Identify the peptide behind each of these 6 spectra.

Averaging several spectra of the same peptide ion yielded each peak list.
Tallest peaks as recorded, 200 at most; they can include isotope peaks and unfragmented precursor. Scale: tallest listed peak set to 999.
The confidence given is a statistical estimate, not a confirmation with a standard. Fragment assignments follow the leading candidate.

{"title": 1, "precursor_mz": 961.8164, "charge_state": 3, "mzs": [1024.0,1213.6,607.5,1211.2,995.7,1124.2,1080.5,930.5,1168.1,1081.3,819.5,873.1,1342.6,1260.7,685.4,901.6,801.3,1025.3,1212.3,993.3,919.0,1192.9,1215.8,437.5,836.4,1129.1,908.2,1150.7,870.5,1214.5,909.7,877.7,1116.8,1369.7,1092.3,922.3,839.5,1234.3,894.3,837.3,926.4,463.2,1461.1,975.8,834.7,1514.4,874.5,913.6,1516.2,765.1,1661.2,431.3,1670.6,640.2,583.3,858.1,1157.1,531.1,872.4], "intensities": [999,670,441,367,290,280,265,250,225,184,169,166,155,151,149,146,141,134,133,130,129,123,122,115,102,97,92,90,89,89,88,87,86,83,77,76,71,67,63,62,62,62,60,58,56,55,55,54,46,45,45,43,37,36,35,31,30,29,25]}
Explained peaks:
583.3 y5
874.5 y8
1116.8 y10
1213.6 y11
607.5 y11(2+)
1369.7 y13
685.4 y13(2+)
872.4 y16(2+)
995.7 y18(2+)
1024.0 y19(2+)
1080.5 y20(2+)
1124.2 y21(2+)
1211.2 y23(2+)
1260.7 y24(2+)
1342.6 y25(2+)
463.2 b4
894.3 b9
993.3 b10
836.4 b16(2+)
819.5 b8-H2O
1214.5 y11+i
Peptide: VTYVSSSLGVFC[Carbamidomethyl]DVGVPEISGFAHISR
P(correct): 0.99
Other candidates: none
Share of listed intensity explained: 57% | Backbone bonds with an ion: 14 of 26

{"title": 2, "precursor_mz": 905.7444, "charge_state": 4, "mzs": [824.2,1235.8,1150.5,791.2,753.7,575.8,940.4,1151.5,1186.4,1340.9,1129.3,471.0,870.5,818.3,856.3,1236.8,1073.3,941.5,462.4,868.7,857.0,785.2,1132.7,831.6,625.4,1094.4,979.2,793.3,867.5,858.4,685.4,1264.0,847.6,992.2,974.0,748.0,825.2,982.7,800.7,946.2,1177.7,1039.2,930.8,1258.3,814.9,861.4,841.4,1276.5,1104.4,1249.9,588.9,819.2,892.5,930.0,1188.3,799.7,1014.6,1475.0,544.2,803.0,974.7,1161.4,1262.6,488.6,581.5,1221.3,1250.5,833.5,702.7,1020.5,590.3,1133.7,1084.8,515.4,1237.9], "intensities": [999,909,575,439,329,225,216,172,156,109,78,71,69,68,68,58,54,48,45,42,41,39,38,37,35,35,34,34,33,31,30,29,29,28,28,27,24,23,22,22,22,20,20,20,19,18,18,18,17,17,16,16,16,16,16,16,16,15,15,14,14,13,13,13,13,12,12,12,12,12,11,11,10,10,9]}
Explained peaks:
685.4 y7
940.4 y10
1150.5 y12
575.8 y12(2+)
625.4 y13(2+)
753.7 b21(3+)
1186.4 b22(2+)
1235.8 b23(2+)
824.2 b23(3+)
1340.9 b25(2+)
791.2 b22(3+) or b8
941.5 y10+i
1151.5 y12+i
Peptide: VGLIHSLATM[Oxidation]PTHPESVPFNLLVPIPGTPVGDAVK
P(correct): 0.90
Other candidates: none
Share of listed intensity explained: 72% | Backbone bonds with an ion: 5 of 34

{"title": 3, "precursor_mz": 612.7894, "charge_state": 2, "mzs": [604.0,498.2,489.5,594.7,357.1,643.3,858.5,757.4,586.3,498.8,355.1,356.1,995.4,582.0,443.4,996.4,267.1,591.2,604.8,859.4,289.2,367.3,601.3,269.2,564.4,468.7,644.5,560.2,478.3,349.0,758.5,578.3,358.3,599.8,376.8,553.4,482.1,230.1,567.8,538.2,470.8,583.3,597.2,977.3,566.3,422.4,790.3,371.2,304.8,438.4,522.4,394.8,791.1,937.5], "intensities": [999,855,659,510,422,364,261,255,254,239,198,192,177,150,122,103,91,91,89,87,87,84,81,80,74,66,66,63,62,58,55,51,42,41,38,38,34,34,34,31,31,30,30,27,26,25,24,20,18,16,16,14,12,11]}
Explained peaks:
289.2 y2
643.3 y5
757.4 y6
858.5 y7
995.4 y8
498.2 y8(2+)
230.1 b2
367.3 b3
489.5 y8-H2O(2+)
564.4 b5-H2O
790.3 b7-NH3
604.0 prec-H2O(2+)
758.5 y6+i
859.4 y7+i
996.4 y8+i
Peptide: TQHTNPQENR
P(correct): 0.99
Other candidates: none
Share of listed intensity explained: 55% | Backbone bonds with an ion: 5 of 9

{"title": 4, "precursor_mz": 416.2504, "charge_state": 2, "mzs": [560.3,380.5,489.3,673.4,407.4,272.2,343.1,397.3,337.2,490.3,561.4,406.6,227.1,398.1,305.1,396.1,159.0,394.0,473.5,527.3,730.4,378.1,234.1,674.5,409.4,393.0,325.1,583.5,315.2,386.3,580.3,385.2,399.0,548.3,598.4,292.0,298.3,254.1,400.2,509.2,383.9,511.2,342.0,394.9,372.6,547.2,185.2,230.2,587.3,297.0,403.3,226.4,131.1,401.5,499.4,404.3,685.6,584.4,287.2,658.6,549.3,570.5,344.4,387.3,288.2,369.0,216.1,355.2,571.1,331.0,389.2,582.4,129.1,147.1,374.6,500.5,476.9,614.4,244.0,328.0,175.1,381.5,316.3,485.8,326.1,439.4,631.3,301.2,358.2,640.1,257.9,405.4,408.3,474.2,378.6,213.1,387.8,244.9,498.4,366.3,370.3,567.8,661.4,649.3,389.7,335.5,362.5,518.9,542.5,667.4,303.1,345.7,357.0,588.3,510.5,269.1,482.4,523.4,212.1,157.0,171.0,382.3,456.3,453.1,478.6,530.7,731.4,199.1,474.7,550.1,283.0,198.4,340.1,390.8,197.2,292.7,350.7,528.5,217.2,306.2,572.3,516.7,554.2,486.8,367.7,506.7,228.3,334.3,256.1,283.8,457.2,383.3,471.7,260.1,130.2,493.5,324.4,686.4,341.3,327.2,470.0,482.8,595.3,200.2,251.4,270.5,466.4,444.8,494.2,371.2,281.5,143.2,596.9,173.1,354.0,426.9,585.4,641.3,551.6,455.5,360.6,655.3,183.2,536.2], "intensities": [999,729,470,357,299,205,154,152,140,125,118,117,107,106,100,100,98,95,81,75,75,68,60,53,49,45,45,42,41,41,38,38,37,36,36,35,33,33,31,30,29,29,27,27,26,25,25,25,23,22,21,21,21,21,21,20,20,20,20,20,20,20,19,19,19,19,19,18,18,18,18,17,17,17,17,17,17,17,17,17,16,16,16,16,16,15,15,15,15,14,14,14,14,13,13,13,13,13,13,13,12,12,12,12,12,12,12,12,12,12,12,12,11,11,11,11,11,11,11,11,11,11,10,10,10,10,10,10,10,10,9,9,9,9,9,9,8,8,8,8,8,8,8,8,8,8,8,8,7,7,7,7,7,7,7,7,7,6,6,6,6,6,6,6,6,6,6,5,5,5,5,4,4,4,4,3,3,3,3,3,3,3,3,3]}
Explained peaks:
234.1 y2
305.1 y3
489.3 y5
560.3 y6
673.4 y7
337.2 y7(2+)
730.4 y8
159.0 b2
272.2 b3
343.1 b4
527.3 b6
598.4 b7
287.2 y3-H2O
254.1 b3-H2O
325.1 b4-H2O
396.1 b5-H2O
509.2 b6-H2O
580.3 b7-H2O
131.1 a2
315.2 a4
407.4 prec-H2O(2+)
490.3 y5+i
561.4 y6+i
674.5 y7+i
731.4 y8+i
Peptide: TGLAAIASK
P(correct): 0.99
Other candidates: none
Share of listed intensity explained: 51% | Backbone bonds with an ion: 6 of 8

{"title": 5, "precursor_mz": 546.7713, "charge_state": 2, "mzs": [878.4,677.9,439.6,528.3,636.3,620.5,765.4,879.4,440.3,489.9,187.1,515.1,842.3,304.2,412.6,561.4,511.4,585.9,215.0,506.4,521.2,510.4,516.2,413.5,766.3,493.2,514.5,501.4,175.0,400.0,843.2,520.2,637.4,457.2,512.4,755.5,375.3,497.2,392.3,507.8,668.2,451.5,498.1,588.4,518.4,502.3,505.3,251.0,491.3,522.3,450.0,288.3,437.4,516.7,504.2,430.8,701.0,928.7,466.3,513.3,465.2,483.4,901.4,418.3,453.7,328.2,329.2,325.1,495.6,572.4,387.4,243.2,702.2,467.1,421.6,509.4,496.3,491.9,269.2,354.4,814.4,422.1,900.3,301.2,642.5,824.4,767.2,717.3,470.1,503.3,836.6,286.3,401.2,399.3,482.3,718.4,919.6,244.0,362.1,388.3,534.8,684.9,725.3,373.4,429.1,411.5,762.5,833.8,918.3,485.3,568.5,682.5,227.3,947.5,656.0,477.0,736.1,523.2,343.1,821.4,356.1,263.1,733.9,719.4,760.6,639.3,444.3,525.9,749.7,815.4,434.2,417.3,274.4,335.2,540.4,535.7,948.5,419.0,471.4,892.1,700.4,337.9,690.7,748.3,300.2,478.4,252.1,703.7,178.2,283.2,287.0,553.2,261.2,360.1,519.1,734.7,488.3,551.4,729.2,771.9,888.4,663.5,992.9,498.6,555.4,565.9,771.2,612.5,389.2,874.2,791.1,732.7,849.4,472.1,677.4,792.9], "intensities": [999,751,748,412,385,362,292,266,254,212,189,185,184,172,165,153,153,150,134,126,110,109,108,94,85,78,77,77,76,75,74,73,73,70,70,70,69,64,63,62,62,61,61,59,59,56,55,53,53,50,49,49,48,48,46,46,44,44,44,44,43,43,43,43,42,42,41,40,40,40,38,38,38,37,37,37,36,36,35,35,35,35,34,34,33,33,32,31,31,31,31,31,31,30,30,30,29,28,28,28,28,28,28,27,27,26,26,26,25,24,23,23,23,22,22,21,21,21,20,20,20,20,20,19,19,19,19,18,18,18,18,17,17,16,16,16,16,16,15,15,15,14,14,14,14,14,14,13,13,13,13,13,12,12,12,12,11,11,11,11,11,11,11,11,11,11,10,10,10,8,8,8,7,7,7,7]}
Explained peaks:
304.2 y2
375.3 y3
636.3 y5
765.4 y6
878.4 y7
439.6 y7(2+)
328.2 b3
457.2 b4
504.2 y4-H2O
901.4 b8-NH3
187.1 a2
637.4 y5+i
766.3 y6+i
879.4 y7+i
Peptide: TILENM[Oxidation]AER
P(correct): 0.99
Other candidates: none
Share of listed intensity explained: 30% | Backbone bonds with an ion: 5 of 8

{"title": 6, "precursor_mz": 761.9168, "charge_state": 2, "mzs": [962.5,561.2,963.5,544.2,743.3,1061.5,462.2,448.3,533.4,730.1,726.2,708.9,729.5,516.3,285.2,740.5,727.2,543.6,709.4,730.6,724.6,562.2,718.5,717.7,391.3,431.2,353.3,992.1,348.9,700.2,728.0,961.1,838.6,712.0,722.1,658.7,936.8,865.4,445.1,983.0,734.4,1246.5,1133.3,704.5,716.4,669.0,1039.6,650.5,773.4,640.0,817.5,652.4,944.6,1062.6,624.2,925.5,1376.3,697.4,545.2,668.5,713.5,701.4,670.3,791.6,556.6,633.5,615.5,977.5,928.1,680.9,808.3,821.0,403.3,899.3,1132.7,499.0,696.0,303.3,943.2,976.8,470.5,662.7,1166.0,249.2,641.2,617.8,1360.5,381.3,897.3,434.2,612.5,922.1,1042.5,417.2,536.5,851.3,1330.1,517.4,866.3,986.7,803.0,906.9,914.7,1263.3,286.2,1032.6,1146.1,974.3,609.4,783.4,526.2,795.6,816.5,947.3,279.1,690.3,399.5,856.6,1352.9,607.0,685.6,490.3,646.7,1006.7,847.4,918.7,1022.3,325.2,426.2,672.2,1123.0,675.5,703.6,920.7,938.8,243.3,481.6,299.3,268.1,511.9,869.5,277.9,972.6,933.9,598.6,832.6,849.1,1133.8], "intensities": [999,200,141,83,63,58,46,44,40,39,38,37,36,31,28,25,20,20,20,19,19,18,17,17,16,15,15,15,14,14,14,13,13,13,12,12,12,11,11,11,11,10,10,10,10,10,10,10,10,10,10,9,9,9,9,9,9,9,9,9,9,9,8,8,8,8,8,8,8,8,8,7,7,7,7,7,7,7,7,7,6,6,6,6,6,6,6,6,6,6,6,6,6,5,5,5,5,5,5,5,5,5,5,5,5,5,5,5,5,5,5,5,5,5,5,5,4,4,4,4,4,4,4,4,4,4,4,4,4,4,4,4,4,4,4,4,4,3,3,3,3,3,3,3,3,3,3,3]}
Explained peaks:
962.5 y8
1061.5 y9
462.2 b4
561.2 b5
544.2 b5-NH3
533.4 a5
545.2 b5-NH3+i
562.2 b5+i
963.5 y8+i
1062.6 y9+i
Peptide: YINAVPSQNYILK
P(correct): 0.90
Other candidates: none
Share of listed intensity explained: 55% | Backbone bonds with an ion: 2 of 12

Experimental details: Sample: Schizosaccharomyces pombe. Fragmentation mode: CID. Fragment m/z values are accurate only to about 0.5.